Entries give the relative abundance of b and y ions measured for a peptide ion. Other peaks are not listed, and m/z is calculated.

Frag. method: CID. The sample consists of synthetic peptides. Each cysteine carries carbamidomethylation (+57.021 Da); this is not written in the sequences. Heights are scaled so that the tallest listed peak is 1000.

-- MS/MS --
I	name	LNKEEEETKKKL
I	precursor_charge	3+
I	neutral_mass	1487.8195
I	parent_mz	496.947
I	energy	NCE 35
194.65	20 <y3++>
228.13	80 <b2>
243.14	40 <b4++>
260.20	40 <y2>
307.66	30 <b5++>
309.22	240 <y5++>
356.23	30 <b3>
372.18	30 <b6++>
373.74	110 <y6++>
388.29	50 <y3>
438.26	120 <y7++>
485.27	670 <b4>
487.23	230 <b8++>
502.78	20 <y8++>
516.39	40 <y4>
551.27	40 <b9++>
567.31	410 <y9++>
614.31	180 <b5>
615.32	190 <b10++>
617.43	100 <y5>
631.35	950 <y10++>
679.37	410 <b11++>
688.38	1000 <y11++>
743.36	80 <b6>
746.48	40 <y6>
872.40	40 <b7>
875.52	20 <y7>
1004.56	20 <y8>
1101.54	20 <b9>

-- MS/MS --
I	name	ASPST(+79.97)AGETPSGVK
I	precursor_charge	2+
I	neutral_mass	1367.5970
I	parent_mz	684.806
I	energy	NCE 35
487.29	100 <y5>
557.24	40 <y11++>
588.34	150 <y6>
595.21	40 <b6>
605.77	1000 <y12++>
649.29	20 <y13++>
652.23	20 <b7>
717.38	40 <y7>
774.40	280 <y8>
781.28	30 <b8>
845.44	60 <y9>
882.32	20 <b9>
1026.45	10 <y10>
1210.54	10 <y12>
1222.50	20 <b13>

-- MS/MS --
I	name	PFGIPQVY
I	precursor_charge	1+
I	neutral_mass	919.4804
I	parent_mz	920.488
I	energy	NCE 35
302.15	20 <b3>
415.23	60 <b4>
506.26	1000 <y4>
512.29	20 <b5>
619.34	20 <y5>
640.35	80 <b6>
676.37	20 <y6>
739.41	580 <b7>